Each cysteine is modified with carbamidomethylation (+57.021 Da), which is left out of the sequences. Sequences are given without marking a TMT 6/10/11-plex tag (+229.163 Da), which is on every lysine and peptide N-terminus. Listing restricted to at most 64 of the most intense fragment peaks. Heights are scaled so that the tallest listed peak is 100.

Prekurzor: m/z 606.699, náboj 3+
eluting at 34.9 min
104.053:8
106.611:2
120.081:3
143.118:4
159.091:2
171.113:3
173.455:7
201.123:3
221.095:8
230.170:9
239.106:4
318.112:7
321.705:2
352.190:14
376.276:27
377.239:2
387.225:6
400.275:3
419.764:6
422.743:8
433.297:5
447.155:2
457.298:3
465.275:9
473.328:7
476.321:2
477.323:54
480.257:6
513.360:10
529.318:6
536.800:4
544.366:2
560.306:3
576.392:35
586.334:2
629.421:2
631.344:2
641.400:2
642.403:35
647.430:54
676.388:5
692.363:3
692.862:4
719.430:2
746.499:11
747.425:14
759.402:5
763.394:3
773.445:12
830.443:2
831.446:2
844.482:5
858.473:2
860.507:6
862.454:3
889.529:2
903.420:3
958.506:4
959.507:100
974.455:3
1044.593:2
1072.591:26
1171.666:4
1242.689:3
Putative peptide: GIIEMADLVAVTK
Conf.: very strong
Formula: C76[13C]8H146N16[15N]2O23S
Share of listed intensity explained: 70%
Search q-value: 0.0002
Protein match: Methylmalonic aciduria type A protein, mitochondrial (MMAA, Q8IVH4)
Protein's organism: Homo sapiens
Precursor neutral mass: 1817.075 Da
Order not fixed by the main ion series: G1-I2
Identified fragments: 376.276 y_1; 477.323 y_2; 576.392 y_3; 647.430 y_4; 746.499 y_5; 400.275 b_2; 513.360 b_3; 642.403 b_4; 773.445 b_5; 844.482 b_6; 959.507 b_7; 1072.591 b_8; 1171.666 b_9; 1242.689 b_10; 629.421 y_4-H2O; 1044.593 a_8; 143.118 int(VA-CO); 171.113 int(VA); 201.123 int(VT); 318.112 int(MAD); 447.155 int(EMAD); 104.053 Imm-M; 230.170 intact tag

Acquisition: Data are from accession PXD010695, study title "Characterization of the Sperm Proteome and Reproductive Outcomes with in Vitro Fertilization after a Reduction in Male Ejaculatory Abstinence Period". The specimen is from Homo sapiens. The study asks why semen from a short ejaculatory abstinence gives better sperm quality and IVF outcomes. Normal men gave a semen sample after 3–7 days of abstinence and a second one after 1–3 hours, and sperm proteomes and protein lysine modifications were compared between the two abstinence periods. The sample: material: sperm from semen; clinical group: normal. Proteolysis: trypsin. Run on Orbitrap Fusion, fragmented with HCD.